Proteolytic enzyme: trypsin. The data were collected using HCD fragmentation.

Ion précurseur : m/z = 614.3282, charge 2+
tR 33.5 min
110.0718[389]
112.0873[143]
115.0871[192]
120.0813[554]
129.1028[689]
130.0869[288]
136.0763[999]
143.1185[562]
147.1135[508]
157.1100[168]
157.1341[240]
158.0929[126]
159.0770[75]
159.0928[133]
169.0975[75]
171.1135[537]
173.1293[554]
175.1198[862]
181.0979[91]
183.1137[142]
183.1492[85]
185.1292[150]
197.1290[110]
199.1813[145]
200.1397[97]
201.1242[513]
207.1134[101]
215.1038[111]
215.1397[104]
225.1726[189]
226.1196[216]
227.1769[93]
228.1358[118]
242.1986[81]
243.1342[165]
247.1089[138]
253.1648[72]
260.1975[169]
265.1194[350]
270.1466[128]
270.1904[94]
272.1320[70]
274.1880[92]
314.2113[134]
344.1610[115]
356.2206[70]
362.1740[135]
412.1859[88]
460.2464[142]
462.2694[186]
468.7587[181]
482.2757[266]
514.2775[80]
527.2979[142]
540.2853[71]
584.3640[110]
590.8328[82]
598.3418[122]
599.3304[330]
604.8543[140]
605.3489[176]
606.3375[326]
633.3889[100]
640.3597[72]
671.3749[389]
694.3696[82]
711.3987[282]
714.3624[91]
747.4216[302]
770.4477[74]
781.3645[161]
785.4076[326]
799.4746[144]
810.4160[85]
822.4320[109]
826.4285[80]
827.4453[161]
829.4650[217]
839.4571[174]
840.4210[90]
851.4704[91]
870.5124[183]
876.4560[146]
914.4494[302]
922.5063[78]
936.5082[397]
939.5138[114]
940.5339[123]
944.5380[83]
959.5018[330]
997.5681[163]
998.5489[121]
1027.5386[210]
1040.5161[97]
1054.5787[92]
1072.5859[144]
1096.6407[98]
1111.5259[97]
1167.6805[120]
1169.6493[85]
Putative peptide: SLLEWHTVSR (very strong)
PTMs: none | Molecular formula: C55H86N16O16 | Calculated mass: 1226.6408 Da | Error: +0.9 ppm | Bond coverage: 6 of 9 | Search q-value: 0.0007 | Order not shown by the fragments: S1-L2, T7-S9
Interpreted peaks:
110.0718: H immonium
112.0873: R-NH3 immonium
157.1100: y1-H2O
158.0929: y1-NH3
159.0928: W immonium
173.1293: a2
175.1198: y1
183.1137: b2-H2O
201.1242: b2
314.2113: b3
356.2206: int(LLE)
462.2694: y4
514.2775: y8++
599.3304: y5
785.4076: y6
914.4494: y7
1027.5386: y8
Probable co-eluting peptide: RIPDMTIINR, 2+, precursor 614.85. Ions: b4 482.2757, b6 714.3624, y6 747.4216, b7 827.4453, b8 940.5339, y8 959.5018, b9 1054.5787, y9 1072.5859